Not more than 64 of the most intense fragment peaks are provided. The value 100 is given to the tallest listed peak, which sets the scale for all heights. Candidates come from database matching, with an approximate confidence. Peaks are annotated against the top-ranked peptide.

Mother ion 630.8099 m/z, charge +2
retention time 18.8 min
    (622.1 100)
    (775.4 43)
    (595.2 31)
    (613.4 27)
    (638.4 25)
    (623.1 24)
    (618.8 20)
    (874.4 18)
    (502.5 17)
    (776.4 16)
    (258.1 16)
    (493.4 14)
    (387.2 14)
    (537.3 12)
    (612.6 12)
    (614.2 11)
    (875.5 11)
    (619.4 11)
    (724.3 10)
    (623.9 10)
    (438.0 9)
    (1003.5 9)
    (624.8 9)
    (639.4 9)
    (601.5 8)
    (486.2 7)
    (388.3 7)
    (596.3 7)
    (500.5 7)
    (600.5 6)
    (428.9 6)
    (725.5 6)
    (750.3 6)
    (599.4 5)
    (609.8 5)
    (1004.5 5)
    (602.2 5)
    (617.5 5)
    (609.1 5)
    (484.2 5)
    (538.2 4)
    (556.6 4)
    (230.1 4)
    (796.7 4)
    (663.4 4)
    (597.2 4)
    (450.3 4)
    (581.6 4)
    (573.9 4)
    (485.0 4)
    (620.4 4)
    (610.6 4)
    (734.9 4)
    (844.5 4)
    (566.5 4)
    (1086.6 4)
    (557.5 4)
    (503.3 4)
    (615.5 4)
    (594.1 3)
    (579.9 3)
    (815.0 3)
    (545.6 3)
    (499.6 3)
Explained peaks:
a2: 230.1
b2: 258.1
b3: 387.2
y7^2: 438.0
y3: 450.3
b4: 486.2
y8-18^2: 493.4
y8^2: 502.5
y4: 537.3
y4 M+1: 538.2
y9^2: 595.2
p-18^2: 622.1
y5: 638.4
y5 M+1: 639.4
b6: 724.3
b6 M+1: 725.5
y6: 775.4
y6 M+1: 776.4
y7: 874.4
y7 M+1: 875.5
y8: 1003.5
y8 M+1: 1004.5
b9: 1086.6
Proposed peptide: AWEVHTSFQR
Match confidence: 99%
Modifications: none
Monoisotopic mass: 1259.6047 Da
Error: +0.4 ppm
Matched intensity: 58%
Bond coverage: 8 of 9
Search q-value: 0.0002
Residues whose order the peaks leave open: F8-Q9

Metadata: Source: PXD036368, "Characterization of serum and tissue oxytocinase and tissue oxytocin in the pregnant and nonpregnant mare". Taxon: Equus caballus. The digestion used trypsin. Tandem mass spectra were obtained on Orbitrap Fusion. The fragment scans are low resolution (about ±0.5 m/z).